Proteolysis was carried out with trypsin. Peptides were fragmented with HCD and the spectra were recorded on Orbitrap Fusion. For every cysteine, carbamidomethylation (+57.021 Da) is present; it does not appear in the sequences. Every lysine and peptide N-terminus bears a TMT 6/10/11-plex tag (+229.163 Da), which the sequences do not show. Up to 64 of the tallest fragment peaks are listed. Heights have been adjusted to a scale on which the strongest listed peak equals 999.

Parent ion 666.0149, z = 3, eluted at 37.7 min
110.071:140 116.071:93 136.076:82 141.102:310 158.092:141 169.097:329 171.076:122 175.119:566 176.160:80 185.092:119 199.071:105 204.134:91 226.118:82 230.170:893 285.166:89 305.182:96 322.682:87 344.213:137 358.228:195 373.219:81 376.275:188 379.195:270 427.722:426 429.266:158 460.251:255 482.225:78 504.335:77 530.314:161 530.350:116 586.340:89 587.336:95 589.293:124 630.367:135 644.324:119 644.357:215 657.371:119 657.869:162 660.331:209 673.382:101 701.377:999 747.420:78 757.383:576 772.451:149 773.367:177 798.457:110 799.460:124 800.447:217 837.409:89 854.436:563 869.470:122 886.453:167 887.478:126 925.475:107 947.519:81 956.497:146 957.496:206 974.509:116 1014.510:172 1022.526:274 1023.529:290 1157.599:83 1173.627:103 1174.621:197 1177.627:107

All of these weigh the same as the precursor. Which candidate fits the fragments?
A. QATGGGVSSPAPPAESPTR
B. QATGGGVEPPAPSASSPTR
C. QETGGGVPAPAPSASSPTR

QATGGGVSSPAPPAESPTR, candidate A.

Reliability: 0.99
Marked peaks: {"141.102": "int(PA-CO)", "158.092": "y1-NH3", "169.097": "int(PA)", "175.119": "y1", "185.092": "int(SP)", "230.170": "cleaved tag", "358.228": "b1", "373.219": "y3", "379.195": "y7^2", "427.722": "y8^2", "429.266": "b2", "460.251": "y4", "482.225": "int(PPAES)", "530.314": "b3", "587.336": "b4", "589.293": "y5", "644.357": "b5", "660.331": "y6", "673.382": "a6", "701.377": "b6", "757.383": "y7", "772.451": "a7", "800.447": "b7", "837.409": "y8-NH3", "854.436": "y8", "869.470": "b8-H2O", "887.478": "b8", "925.475": "y9", "956.497": "b9-H2O", "974.509": "b9", "1022.526": "y10", "1023.529": "y10 M+1"}